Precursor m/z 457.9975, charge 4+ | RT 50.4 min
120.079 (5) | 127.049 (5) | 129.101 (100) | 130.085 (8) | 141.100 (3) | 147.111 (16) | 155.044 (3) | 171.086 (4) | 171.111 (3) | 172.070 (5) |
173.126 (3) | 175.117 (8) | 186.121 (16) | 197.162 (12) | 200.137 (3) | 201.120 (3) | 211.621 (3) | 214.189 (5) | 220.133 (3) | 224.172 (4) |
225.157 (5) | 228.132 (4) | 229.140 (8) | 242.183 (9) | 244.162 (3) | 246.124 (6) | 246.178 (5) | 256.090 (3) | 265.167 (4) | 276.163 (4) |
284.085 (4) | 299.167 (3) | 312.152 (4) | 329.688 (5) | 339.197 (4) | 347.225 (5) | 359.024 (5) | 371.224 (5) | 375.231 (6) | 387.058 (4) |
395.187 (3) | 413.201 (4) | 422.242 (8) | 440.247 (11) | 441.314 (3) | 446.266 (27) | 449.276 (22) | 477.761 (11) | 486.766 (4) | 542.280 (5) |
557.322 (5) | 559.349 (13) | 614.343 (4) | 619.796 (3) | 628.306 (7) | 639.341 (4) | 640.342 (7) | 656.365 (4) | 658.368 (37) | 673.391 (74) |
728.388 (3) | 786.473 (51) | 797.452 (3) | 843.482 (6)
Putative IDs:
1. KIESVGNEEGKPDVTVK [near certain, 99%]
Precursor error: +1.7 ppm; Order not shown by the fragments: K1-I2, S4-V5, G10-K11, P12-V14
Peak identities:
129.101: y1-18
658.368: y6
147.111: y1
440.247: b4-18
477.761: y9-18^2+
242.183: b2
130.085: y1-17
422.242: y8^2+
628.306: y12-17^2+
843.482: y8
542.280: y10-18^2+
246.178: y2
329.688: y6^2+
347.225: y3
214.189: a2
557.322: b5
371.224: b3
225.157: b2-17
224.172: b2-18
413.201: int PDVT
486.766: y9^2+
312.152: int PDV
614.343: b6
728.388: b7

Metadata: Experimental condition: organism: Nicotiana benthamiana. The protease here was trypsin. Measured on Orbitrap Exploris 480 (HCD).